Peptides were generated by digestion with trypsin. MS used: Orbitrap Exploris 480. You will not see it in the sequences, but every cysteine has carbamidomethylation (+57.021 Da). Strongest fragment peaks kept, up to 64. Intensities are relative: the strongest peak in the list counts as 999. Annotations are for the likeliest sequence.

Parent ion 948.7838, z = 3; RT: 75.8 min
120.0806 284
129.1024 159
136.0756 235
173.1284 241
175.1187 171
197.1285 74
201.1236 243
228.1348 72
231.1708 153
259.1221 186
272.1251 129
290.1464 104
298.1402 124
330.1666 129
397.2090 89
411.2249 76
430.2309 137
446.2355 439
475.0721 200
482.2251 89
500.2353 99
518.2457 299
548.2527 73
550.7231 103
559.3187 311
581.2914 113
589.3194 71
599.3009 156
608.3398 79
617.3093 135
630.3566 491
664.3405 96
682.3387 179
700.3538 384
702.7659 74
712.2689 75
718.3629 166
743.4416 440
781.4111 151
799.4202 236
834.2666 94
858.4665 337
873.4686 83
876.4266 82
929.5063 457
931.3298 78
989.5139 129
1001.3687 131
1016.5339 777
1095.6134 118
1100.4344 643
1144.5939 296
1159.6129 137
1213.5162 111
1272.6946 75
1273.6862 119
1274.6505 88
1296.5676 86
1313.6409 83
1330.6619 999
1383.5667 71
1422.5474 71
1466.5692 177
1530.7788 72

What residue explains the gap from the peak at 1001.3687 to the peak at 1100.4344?
The gap amounts to 99.0657; the matching residue is valine (V) at residue mass 99.0684.

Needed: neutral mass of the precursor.
Subtract 1.00728 from the m/z and multiply the result by 3: 2843.330 Da.

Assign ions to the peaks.
y_1 +R = 175.1187, y_2 +D = 290.1464, y_4 +GV = 446.2355, y_5 +L = 559.3187, y_6 +A = 630.3566, y_7 +I = 743.4416, y_8 +D = 858.4665, y_9 +A = 929.5063, y_10 +S = 1016.5339, y_11 +Q = 1144.5939, y_13 +GE = 1330.6619, y_15 +SI = 1530.7788, b_9 = 1001.3687, b_10 +V = 1100.4344, b_11 +L = 1213.5162, y_13-NH3 = 1313.6409, b_12-H2O = 1296.5676, internal-SI-CO = 173.1284, internal-SI = 201.1236, internal-GVD = 272.1251, immonium F = 120.0806, immonium Y = 136.0756

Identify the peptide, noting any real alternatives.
{"YGFDADTCAVLTSIGEQSADIALGVDR": "99%"}

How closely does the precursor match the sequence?
theoretical_mz=948.7834; error=+0.4 ppm.

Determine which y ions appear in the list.
y1, y2, y4, y5, y6, y7, y8, y9, y10, y11, y13 and y15.

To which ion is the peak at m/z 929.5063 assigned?
The peak at m/z 929.5063 is y_9: the last 9 residues (ADIALGVDR), charge 1+.

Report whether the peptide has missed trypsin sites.
There are none.